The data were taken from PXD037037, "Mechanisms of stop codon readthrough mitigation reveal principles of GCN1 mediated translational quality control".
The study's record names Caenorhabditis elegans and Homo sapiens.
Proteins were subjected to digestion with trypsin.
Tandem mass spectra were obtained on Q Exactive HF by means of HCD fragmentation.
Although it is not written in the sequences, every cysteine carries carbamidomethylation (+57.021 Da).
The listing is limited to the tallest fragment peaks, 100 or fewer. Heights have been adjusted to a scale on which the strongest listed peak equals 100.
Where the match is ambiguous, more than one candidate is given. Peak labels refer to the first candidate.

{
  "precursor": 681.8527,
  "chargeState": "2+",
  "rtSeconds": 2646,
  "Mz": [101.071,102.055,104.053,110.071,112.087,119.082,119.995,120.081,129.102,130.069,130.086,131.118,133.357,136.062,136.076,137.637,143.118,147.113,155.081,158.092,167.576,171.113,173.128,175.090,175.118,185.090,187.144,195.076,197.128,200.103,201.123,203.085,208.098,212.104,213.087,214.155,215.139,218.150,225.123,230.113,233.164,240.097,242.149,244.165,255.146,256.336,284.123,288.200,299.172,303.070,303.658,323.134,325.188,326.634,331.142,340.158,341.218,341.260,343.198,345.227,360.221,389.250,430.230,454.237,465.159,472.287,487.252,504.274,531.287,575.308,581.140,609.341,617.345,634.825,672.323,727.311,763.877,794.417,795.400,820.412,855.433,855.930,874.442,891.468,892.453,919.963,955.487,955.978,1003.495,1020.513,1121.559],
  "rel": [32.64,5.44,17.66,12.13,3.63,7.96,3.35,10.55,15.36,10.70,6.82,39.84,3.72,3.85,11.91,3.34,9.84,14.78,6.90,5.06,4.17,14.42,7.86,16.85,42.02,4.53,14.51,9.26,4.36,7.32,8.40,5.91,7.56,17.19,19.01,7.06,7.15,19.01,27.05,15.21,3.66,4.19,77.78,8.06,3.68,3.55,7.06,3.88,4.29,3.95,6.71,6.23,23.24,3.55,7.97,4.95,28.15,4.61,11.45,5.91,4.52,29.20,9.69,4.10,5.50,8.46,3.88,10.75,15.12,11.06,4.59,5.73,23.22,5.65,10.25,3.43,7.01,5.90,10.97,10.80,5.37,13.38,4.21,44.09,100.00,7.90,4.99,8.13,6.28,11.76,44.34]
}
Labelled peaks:
ion	m/z
y1	175.118
y2	288.200
y3	389.250
y4	504.274
y5	575.308
y7	795.400
y8	892.453
y9	1020.513
y10	1121.559
b2	242.149
b3	343.198
y1-NH3	158.092
y4-NH3	487.252
y8-H2O	874.442
y9-NH3	1003.495
b2-NH3	225.123
b3-H2O	325.188
b4-NH3	454.237
a2	214.155
Q immonium	101.071
R-NH3 immonium	112.087
Y immonium	136.076
Sequence: IQTQPGYAN(deam)TLR - 0.99
Precursor mass error: -2.3 ppm | Share of listed intensity explained: 42% | Source protein: Solute carrier family 25 member 3 (SLC25A3, Q00325) | Organism: Homo sapiens | Order not fixed by the main ion series: I1-Q2, G6-Y7